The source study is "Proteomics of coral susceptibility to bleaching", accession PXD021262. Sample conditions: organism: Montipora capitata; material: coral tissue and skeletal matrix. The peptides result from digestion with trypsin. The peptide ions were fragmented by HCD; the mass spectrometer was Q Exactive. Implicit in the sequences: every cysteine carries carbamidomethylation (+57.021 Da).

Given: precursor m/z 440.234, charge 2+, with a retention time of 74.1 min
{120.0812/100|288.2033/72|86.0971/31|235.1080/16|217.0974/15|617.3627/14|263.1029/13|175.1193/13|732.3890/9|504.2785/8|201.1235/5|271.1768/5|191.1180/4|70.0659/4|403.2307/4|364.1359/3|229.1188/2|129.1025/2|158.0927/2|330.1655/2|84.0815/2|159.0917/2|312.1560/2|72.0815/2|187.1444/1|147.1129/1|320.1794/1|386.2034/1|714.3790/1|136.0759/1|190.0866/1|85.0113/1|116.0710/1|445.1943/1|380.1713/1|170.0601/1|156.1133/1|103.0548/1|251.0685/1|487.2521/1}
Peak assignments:
mz,ion
175.1193,y1 +R
288.2033,y2 +I
403.2307,y3 +D
504.2785,y4 +T
617.3627,y5 +L
732.3890,y6 +D
263.1029,b2 +FD
158.0927,y1-NH3
271.1768,y2-NH3
386.2034,y3-NH3
487.2521,y4-NH3
714.3790,y6-H2O
235.1080,a2
201.1235,int. DL-CO
229.1188,int. DL
312.1560,int. DLT-H2O
330.1655,int. DLT
445.1943,int. DLTD
86.0971,imm L/I
120.0812,imm F
Peptide: FDLTDIR
Confidence in the match: 99%
Mods: none; Chemical formula: C39H62N10O13; Order not shown by the fragments: none